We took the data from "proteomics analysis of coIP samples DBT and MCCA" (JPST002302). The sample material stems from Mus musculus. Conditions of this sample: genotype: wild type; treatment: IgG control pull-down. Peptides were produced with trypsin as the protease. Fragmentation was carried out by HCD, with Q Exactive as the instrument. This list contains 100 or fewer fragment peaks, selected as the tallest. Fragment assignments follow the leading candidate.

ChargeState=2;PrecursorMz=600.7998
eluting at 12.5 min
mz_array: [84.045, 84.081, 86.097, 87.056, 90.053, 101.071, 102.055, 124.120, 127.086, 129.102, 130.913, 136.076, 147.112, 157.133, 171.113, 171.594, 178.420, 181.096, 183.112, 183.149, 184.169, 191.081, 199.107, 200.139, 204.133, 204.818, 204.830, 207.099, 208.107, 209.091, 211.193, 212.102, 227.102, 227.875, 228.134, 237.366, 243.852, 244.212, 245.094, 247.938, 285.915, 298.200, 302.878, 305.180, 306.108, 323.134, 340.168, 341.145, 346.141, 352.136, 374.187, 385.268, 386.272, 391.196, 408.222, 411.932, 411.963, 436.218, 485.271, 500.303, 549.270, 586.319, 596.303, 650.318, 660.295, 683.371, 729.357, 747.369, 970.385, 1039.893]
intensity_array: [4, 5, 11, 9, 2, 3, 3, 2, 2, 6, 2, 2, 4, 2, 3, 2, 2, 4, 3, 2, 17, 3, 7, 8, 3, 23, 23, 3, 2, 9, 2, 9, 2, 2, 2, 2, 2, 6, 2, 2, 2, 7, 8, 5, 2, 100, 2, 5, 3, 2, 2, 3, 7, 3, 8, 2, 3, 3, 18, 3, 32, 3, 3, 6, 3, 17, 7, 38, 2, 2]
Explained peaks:
| m/z | ion |
|---|---|
| 147.11 | y1 +K |
| 204.13 | y2 +G |
| 305.18 | y3 +T |
| 549.27 | y5 +PM(ox) |
| 650.32 | y6 +T |
| 747.37 | y7 +P |
| 374.19 | y7^2 |
| 227.10 | b2 +EP |
| 341.15 | b3 +N |
| 129.10 | y1-18 |
| 485.27 | y5-64 |
| 586.32 | y6-64 |
| 683.37 | y7-64 |
| 729.36 | y7-18 |
| 209.09 | b2-18 |
| 323.13 | b3-18 |
| 436.22 | b4-18 |
| 102.06 | a1 |
| 199.11 | a2 |
| 200.14 | internal-NL-28 |
| 212.10 | internal-PN |
| 228.13 | internal-NL |
| 245.09 | internal-PM(ox) |
| 346.14 | internal-TPM(ox) |
| 84.05 | imm E-18 |
| 84.08 | imm K-17 |
| 86.10 | imm L/I |
| 87.06 | imm N |
Peptide call: EPNLPTPM(ox)TGK, very high, 99%
Formula: C51H85N13O18S; Precursor error: -0.5 ppm; Backbone bonds with an ion: 8 of 10; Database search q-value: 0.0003; Protein: Trinucleotide repeat-containing gene 6B protein (Tnrc6b, Q8BKI2); Residues: 956-966; Order not fixed by the main ion series: E1-P2, P7-M8